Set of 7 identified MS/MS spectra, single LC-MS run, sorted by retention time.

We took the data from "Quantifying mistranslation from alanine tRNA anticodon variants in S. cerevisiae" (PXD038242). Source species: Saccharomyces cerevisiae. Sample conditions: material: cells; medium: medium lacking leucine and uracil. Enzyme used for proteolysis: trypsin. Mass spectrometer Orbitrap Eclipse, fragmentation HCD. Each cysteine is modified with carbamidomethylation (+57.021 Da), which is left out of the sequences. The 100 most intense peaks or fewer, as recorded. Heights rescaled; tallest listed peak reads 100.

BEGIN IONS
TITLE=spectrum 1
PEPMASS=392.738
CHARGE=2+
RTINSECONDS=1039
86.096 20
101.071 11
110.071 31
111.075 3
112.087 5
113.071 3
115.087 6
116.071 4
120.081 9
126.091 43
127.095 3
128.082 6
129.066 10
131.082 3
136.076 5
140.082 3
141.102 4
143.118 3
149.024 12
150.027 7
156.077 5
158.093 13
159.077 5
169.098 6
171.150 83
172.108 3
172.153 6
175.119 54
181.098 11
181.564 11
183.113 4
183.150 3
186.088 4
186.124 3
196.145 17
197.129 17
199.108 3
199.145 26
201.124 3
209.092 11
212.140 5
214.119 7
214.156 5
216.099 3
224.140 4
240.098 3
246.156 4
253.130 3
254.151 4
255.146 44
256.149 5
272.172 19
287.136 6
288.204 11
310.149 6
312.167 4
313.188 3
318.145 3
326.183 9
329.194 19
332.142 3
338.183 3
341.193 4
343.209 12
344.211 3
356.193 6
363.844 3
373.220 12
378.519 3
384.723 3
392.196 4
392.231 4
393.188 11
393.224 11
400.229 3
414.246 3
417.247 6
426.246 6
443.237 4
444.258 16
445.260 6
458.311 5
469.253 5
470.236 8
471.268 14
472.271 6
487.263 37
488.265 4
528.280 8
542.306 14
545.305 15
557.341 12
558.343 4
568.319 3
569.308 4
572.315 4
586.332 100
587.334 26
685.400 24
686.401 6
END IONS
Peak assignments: imm. R-NH3 112.09, y1-NH3+ 158.09, a2+ 171.15, a2+ isotope 172.15, y1+ 175.12, int(TP-H2O) 181.10, int(VN-CO) 186.12, int(TP) 199.11, b2+ 199.15, int(VN) 214.12, int(NT) 216.10, y2-NH3+ 255.15, y2-NH3+ isotope 256.15, y2+ 272.17, int(VVN) 313.19, y3-NH3+ 356.19, y3+ 373.22, y4-H2O+ 469.25, y4-NH3+ 470.24, y4+ 487.26, y4+ isotope 488.27, y5-H2O+ 568.32, y5-NH3+ 569.31, y5+ 586.33, y5+ isotope 587.33, y6+ 685.40, y6+ isotope 686.40
Possible peptides:
1) VVVNTPR 0.99

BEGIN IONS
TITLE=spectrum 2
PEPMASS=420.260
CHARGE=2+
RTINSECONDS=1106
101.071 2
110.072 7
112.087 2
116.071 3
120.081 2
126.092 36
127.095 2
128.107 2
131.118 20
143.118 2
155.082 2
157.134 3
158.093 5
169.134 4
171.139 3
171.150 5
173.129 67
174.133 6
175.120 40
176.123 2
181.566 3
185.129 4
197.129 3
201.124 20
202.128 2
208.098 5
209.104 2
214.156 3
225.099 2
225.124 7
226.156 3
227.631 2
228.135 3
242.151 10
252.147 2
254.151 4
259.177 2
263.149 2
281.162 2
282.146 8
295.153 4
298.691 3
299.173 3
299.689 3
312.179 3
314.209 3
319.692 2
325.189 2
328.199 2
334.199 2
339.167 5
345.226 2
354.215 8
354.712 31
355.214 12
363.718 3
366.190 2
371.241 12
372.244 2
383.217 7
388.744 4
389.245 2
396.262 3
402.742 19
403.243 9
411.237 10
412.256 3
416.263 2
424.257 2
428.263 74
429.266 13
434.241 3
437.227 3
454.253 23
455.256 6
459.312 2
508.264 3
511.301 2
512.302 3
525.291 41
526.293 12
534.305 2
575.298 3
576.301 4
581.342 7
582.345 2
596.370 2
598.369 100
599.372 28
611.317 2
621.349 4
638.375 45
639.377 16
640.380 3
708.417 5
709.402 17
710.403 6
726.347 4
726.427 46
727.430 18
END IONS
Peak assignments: imm. Q 101.07, imm. R-NH3 112.09, imm. K(ac)-NH3 126.09, imm. K(ac)-NH3 isotope 127.10, imm. K(ac) 143.12, int(GP) 155.08, y1-NH3+ 158.09, int(PV-CO) 169.13, y1+ 175.12, y1+ isotope 176.12, int(PV) 197.13, a2+ 214.16, b2-NH3+ 225.12, int(K[Acetyl]G) 228.14, b2+ 242.15, int(GPV) 254.15, int(QK[Acetyl]) 299.17, y5++ 299.69, int(K[Acetyl]GP) 325.19, y3-NH3+ 354.22, y6++ 363.72, y3+ 371.24, y3+ isotope 372.24, y4-NH3+ 411.24, b3+ 412.26, int(K[Acetyl]GPV) 424.26, y4+ 428.26, y4+ isotope 429.27, y5-NH3+ 581.34, y5-NH3+ isotope 582.35, y5+ 598.37, y5+ isotope 599.37, y6-NH3+ 709.40, y6-NH3+ isotope 710.40, y6+ 726.43, y6+ isotope 727.43
Possible peptides:
1) IQK[Acetyl]GPVR 0.99
Likely also present: SILAAAHR [z=2] - b2+ 201.12, y2+ 312.18, b3+ 314.21, y3+ 383.22, y4+ 454.25, y5+ 525.29, y6+ 638.38

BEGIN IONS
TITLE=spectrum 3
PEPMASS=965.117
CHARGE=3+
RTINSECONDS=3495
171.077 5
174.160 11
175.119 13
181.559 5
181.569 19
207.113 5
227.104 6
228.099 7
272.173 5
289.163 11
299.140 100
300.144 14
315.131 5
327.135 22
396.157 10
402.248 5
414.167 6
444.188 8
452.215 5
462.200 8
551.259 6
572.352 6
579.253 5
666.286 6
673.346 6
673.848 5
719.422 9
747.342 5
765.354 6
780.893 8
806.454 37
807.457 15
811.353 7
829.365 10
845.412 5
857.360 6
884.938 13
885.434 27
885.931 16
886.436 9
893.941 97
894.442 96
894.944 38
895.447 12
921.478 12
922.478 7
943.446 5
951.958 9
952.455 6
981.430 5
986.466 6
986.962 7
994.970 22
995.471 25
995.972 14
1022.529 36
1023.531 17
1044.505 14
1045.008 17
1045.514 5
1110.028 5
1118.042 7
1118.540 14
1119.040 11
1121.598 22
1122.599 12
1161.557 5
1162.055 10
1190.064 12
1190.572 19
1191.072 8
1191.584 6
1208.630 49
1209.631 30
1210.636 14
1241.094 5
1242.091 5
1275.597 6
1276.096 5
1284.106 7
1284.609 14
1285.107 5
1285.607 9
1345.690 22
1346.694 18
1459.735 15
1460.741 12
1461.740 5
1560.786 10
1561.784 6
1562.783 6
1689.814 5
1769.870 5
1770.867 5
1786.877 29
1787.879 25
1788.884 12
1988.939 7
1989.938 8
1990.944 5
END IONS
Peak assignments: y1+ 175.12, int(PE) 227.10, y2+ 289.16, a2+ 299.14, a2+ isotope 300.14, b2+ 327.14, b3-H2O+ 396.16, y3+ 402.25, b3+ 414.17, y4+ 572.35, int(PETNH) 579.25, int(PETNHS) 666.29, y11++ 673.35, y11++ isotope 673.85, y5+ 719.42, y13++ 780.89, y6+ 806.45, y6+ isotope 807.46, y14++ 845.41, y15-H2O++ 884.94, y15-NH3++ 885.43, y15-NH3++ isotope 885.93, y15-NH3++ 2nd isotope 886.44, y15++ 893.94, y15++ isotope 894.44, y15++ 2nd isotope 894.94, y15++ 3rd isotope 895.45, y7+ 921.48, y7+ isotope 922.48, y17-NH3++ 986.47, y17-NH3++ isotope 986.96, y17++ 994.97, y17++ isotope 995.47, y17++ 2nd isotope 995.97, y8+ 1022.53, y8+ isotope 1023.53, y18++ 1044.51, y18++ isotope 1045.01, y18++ 2nd isotope 1045.51, y19++ 1118.04, y19++ isotope 1118.54, y19++ 2nd isotope 1119.04, y9+ 1121.60, y9+ isotope 1122.60, y20++ 1161.56, y20++ isotope 1162.06, y21++ 1190.06, y21++ isotope 1190.57, y21++ 2nd isotope 1191.07, y10+ 1208.63, y10+ isotope 1209.63, y10+ 2nd isotope 1210.64, y23-NH3++ 1275.60, y23-NH3++ isotope 1276.10, y23++ 1284.11, y23++ isotope 1284.61, y23++ 2nd isotope 1285.11, y23++ 3rd isotope 1285.61, y11+ 1345.69, y11+ isotope 1346.69, y12+ 1459.74, y12+ isotope 1460.74, y12+ 2nd isotope 1461.74, y13+ 1560.79, y13+ isotope 1561.78, y13+ 2nd isotope 1562.78, y14+ 1689.81, y15+ 1786.88, y15+ isotope 1787.88, y15+ 2nd isotope 1788.88, y17+ 1988.94, y17+ isotope 1989.94, y17+ 2nd isotope 1990.94
Possible peptides:
1) YYSTGSFVSDPETNHSVTDSFK[Acetyl]INR 0.99

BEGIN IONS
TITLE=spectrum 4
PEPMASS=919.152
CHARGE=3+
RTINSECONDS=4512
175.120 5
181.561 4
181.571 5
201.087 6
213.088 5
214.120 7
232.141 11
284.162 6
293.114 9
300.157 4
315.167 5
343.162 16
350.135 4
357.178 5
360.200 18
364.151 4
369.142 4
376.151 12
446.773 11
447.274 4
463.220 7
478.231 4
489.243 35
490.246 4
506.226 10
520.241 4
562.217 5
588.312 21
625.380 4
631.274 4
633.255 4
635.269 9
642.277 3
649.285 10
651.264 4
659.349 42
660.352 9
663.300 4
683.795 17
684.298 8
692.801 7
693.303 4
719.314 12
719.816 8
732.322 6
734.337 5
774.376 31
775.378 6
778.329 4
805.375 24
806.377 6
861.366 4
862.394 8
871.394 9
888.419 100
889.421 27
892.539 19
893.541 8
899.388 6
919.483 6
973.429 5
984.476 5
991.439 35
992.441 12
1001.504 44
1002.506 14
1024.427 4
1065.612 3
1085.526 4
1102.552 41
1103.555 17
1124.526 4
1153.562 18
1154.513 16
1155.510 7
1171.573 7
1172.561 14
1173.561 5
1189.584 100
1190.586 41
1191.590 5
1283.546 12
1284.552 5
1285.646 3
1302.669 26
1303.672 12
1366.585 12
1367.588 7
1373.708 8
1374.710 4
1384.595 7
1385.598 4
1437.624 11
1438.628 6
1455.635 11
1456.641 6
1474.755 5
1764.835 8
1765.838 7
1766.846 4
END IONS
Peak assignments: y1+ 175.12, a2+ 213.09, b3+ 369.14, y7++ 446.77, y7++ isotope 447.27, y5+ 625.38, y7+ 892.54, y7+ isotope 893.54, b9+ 1124.53, b15+ 1764.84, b15+ isotope 1765.84, b15+ 2nd isotope 1766.85
Possible peptides:
1) [Gln->pyro-Glu]-QEQEEDLLRPVLESDVPK[Acetyl]HVITR 0.90

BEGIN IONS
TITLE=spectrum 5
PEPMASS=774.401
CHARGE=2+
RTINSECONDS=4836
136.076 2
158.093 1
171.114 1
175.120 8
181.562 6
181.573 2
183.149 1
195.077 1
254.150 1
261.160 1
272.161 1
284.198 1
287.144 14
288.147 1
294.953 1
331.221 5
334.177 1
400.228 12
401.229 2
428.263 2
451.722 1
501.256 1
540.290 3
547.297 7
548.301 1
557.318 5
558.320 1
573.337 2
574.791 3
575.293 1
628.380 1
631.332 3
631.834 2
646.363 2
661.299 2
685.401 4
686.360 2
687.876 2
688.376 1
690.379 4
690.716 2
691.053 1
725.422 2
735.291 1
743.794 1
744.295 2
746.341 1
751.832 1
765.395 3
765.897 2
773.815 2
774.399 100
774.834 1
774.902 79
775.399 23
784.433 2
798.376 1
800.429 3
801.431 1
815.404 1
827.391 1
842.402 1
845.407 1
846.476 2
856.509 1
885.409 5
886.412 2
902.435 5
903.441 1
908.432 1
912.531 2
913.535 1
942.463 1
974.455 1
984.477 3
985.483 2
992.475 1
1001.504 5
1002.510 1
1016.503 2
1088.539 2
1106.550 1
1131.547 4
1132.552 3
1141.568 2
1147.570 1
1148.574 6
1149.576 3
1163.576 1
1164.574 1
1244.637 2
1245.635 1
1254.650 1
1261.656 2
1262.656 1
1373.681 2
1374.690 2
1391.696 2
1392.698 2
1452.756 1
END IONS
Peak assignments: y1-NH3+ 158.09, y1+ 175.12, int(IF) 261.16, b2+ 287.14, b2+ isotope 288.15, y2+ 331.22, int(FVS) 334.18, b3+ 400.23, b3+ isotope 401.23, y7++ 451.72, y8++ 501.26, y4-NH3+ 540.29, b4+ 547.30, b4+ isotope 548.30, y4+ 557.32, y4+ isotope 558.32, y9++ 574.79, y9++ isotope 575.29, y10++ 631.33, y10++ isotope 631.83, b5+ 646.36, y5+ 686.36, y11++ 687.88, y11++ isotope 688.38, parent-H2O++ 765.40, parent-H2O++ isotope 765.90, parent++ 774.40, parent++ isotope 774.90, parent++ 2nd isotope 775.40, y6-NH3+ 798.38, y6+ 815.40, y7-NH3+ 885.41, y7-NH3+ isotope 886.41, y7+ 902.44, y7+ isotope 903.44, y8-NH3+ 984.48, y8-NH3+ isotope 985.48, y8+ 1001.50, y8+ isotope 1002.51, b9+ 1088.54, y9-NH3+ 1131.55, y9-NH3+ isotope 1132.55, y9+ 1148.57, y9+ isotope 1149.58, y10-NH3+ 1244.64, y10-NH3+ isotope 1245.64, y10+ 1261.66, y10+ isotope 1262.66, b11+ 1373.68, b11+ isotope 1374.69
Possible peptides:
1) [Acetyl]-MIIFVSEEPERR 0.99

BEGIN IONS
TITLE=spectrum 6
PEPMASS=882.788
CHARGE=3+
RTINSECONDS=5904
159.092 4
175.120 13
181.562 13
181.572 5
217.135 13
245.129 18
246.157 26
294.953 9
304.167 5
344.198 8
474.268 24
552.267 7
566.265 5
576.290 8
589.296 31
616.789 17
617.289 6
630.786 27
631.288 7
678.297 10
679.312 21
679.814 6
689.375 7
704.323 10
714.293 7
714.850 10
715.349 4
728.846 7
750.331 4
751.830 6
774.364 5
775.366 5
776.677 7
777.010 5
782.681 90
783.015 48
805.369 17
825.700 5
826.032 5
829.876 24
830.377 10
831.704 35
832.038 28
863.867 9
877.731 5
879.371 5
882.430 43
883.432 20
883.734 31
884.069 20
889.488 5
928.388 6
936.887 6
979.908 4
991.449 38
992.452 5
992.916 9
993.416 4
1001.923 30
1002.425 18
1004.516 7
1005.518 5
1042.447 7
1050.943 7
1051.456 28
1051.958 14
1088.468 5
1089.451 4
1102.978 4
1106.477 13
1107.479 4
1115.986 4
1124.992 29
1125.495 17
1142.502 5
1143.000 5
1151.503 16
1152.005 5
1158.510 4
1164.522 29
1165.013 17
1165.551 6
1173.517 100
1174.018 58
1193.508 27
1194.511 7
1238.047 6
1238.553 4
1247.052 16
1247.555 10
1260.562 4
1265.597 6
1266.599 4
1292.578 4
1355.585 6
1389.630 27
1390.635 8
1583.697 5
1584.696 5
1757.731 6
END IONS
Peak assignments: imm. W 159.09, y1+ 175.12, y4+ 576.29, y5+ 689.38, y7+ 889.49, y8+ 1004.52, y8+ isotope 1005.52, y10+ 1265.60, y10+ isotope 1266.60, y13+ 1583.70, y13+ isotope 1584.70
Possible peptides:
1) LSPLQQLLK[Acetyl]GCTTCDSLLNTWR 0.90

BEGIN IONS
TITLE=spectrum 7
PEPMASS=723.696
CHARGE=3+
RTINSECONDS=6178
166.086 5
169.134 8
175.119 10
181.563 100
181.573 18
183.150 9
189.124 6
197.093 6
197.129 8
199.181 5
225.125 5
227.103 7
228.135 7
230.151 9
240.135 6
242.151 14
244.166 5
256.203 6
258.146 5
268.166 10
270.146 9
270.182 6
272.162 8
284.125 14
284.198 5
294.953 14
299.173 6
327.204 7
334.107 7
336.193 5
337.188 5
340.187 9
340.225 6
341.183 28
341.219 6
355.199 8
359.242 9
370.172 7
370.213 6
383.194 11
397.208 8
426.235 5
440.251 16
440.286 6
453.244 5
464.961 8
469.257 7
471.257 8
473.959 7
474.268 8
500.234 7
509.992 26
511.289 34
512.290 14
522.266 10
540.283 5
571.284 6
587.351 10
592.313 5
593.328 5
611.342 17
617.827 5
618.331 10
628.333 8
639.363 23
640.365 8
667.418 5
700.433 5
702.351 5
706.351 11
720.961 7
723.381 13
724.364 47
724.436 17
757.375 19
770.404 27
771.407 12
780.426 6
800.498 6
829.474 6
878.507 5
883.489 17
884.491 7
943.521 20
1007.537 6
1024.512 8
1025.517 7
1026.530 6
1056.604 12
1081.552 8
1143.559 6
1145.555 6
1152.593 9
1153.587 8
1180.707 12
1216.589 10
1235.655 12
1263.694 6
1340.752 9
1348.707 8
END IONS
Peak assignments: y1+ 175.12, a2+ 230.15, b2-H2O+ 240.14, b2+ 258.15, a3+ 327.20, b3-H2O+ 337.19, b3+ 355.20, y3+ 469.26, b6+ 628.33, y5+ 639.36, y5+ isotope 640.37, b7+ 757.38, y6+ 770.40, y6+ isotope 771.41, y7+ 883.49, y7+ isotope 884.49, y9-CH4SO+ 1081.55, y9+ 1145.56, y10-CH4SO+ 1152.59, y10-CH4SO+ isotope 1153.59, y10+ 1216.59, y12-CH4SO+ 1348.71
Possible peptides:
1) K[Acetyl]SPSSVEPVADM[Oxidation]LMGLFFR 0.99